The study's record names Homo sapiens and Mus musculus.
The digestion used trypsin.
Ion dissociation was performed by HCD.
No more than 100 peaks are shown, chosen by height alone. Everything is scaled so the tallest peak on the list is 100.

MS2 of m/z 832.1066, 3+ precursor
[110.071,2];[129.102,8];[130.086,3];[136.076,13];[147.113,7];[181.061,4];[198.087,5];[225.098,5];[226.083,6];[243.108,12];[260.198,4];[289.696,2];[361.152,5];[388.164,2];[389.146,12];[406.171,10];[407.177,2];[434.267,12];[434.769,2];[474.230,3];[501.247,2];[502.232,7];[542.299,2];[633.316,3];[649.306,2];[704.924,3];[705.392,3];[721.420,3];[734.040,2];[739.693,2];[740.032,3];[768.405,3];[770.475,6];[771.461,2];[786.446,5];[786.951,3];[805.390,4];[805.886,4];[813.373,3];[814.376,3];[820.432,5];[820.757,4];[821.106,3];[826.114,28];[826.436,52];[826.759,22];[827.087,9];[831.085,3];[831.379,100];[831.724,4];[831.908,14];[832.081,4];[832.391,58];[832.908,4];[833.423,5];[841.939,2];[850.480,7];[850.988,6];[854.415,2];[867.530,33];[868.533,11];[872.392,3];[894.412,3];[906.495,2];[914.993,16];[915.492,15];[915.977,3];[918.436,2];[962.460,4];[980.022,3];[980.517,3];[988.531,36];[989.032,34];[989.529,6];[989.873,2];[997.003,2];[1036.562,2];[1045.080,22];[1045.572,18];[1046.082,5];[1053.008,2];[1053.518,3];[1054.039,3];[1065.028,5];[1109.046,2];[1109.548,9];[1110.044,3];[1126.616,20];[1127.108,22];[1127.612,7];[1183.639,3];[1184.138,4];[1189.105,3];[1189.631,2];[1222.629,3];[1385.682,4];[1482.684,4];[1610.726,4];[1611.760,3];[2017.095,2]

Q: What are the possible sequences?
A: QNYLFEQYREQKPPATQLLK
ID confidence: 99%
Other possibilities: none close

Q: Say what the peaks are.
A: [(129.102, "y1-H2O"), (130.086, "y1-NH3"), (136.076, "imm Y"), (147.113, "y1"), (225.098, "b2-H2O"), (226.083, "b2-NH3"), (243.108, "b2"), (260.198, "y2"), (388.164, "b3-H2O"), (389.146, "b3-NH3"), (406.171, "b3"), (407.177, "b3 iso1"), (434.267, "y8++"), (434.769, "y8++ iso1"), (501.247, "b4-H2O"), (502.232, "b4-NH3"), (649.306, "b5-NH3"), (704.924, "y12++"), (770.475, "y7"), (786.446, "y13++"), (786.951, "y13++ iso1"), (805.390, "b12-H2O++"), (805.886, "b12-NH3++"), (826.114, "p-H2O+++"), (826.436, "p-NH3+++"), (850.480, "y14++"), (850.988, "y14++ iso1"), (854.415, "b13-NH3++"), (867.530, "y8"), (868.533, "y8 iso1"), (906.495, "y15-NH3++"), (914.993, "y15++"), (915.492, "y15++ iso1"), (980.022, "y16-NH3++"), (980.517, "y16-NH3++ iso1"), (988.531, "y16++"), (989.032, "y16++ iso1"), (989.529, "y16++ iso2"), (1036.562, "y17-NH3++"), (1045.080, "y17++"), (1053.008, "b17-NH3++"), (1053.518, "b17-NH3++ iso1"), (1109.046, "b18-H2O++"), (1109.548, "b18-NH3++"), (1110.044, "b18-NH3++ iso1"), (1126.616, "y18++"), (1127.108, "y18++ iso1"), (1127.612, "y18++ iso2"), (1183.639, "y19++"), (1184.138, "y19++ iso1"), (1482.684, "b11-NH3")]

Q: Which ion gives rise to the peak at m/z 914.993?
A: m/z 914.993 represents y15++, namely the last 15 residues (EQYREQKPPATQLLK), charge 2+.

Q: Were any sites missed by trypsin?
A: It contains 1, located after R9.

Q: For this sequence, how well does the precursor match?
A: Referenced to the computed m/z of 832.1078, the error is -1.5 ppm.

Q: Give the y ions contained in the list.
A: y1, y2, y7, y8, y12, y13, y14, y15, y16, y17, y18 and y19.